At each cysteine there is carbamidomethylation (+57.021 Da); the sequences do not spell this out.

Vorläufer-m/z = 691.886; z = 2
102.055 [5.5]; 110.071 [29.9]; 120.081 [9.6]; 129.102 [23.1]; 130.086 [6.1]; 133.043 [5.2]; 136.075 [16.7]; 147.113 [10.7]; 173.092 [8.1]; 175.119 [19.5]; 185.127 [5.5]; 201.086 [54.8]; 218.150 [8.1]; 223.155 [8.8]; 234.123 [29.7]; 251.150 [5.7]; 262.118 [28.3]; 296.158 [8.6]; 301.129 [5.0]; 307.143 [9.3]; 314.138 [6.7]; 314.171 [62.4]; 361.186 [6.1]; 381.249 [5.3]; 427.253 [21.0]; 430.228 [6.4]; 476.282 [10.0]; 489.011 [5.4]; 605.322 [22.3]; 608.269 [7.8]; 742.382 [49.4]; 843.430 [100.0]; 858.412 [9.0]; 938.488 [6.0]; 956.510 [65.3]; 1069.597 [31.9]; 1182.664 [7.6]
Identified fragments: a1 = 102.055 | H immonium = 110.071 | a2 = 173.092 | y1 = 175.119 | int. AL = 185.127 | b2 = 201.086 | b3-18 = 296.158 | b3 = 314.171 | b4 = 427.253 | y4 = 476.282 | y5 = 605.322 | y6 = 742.382 | y7 = 843.430 | y8 = 956.510 | y9 = 1069.597
Interpretation: EALLLTHETSIR
How sure: 99%
Mods: none
Order taken from the database: E1-A2, T9-I11

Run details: The peptides result from digestion with trypsin. Which instrument? Q Exactive Plus.